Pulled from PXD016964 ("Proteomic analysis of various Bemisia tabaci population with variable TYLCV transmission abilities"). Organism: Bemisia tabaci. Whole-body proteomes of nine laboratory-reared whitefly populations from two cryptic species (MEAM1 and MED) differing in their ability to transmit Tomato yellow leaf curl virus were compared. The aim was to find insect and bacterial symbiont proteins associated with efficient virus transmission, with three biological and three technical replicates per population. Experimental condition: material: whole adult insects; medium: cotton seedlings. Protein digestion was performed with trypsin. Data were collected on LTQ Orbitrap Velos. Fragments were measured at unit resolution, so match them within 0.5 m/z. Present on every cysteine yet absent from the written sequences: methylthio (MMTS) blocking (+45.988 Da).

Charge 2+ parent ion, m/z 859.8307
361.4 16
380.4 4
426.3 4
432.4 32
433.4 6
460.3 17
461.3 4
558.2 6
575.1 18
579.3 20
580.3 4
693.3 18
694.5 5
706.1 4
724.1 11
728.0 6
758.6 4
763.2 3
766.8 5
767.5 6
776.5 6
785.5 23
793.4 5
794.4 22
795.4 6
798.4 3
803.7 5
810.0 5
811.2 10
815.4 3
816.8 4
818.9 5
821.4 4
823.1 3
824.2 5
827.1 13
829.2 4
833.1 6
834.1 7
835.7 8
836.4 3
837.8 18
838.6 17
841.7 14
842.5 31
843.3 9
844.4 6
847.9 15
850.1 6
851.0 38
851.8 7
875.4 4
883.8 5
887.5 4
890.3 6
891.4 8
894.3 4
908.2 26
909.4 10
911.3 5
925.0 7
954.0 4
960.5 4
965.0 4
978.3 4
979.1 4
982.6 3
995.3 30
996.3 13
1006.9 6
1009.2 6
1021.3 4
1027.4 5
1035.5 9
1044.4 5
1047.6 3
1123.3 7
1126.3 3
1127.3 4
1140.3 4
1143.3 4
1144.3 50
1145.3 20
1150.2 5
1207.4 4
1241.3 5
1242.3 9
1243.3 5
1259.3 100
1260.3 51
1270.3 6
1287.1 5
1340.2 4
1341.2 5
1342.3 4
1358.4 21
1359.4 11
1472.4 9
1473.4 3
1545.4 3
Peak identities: {"432.4": "y3", "579.3": "y4", "693.3": "y5", "794.4": "y6", "995.3": "y8", "1144.3": "y9", "1259.3": "y10", "1472.4": "y12", "785.5": "y13 2+", "460.3": "b4", "575.1": "b5", "724.1": "b6", "811.2": "b7", "1140.3": "b10", "891.4": "y7-NH3", "1126.3": "y9-H2O", "1242.3": "y10-NH3", "558.2": "b5-NH3", "706.1": "b6-H2O", "1009.2": "b9-NH3", "1123.3": "b10-NH3", "1270.3": "b11-NH3", "361.4": "y2 or b3", "908.2": "y7 or b8-NH3", "1358.4": "b12 or y11", "851.0": "prec-H2O 2+", "433.4": "y3 isotope", "461.3": "b4 isotope", "580.3": "y4 isotope", "795.4": "y6 isotope", "996.3": "y8 isotope", "1145.3": "y9 isotope", "1243.3": "y10-NH3 isotope", "1260.3": "y10 isotope", "1473.4": "y12 isotope"}
ID: CPNVDCSNTNFAWR (99%)
Molecular formula: C70H103N21O22S4
Precursor error: -0.1 ppm
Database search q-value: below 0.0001
Protein's organism: Bemisia tabaci
Order not fixed by the main ion series: N3-V4, A12-R14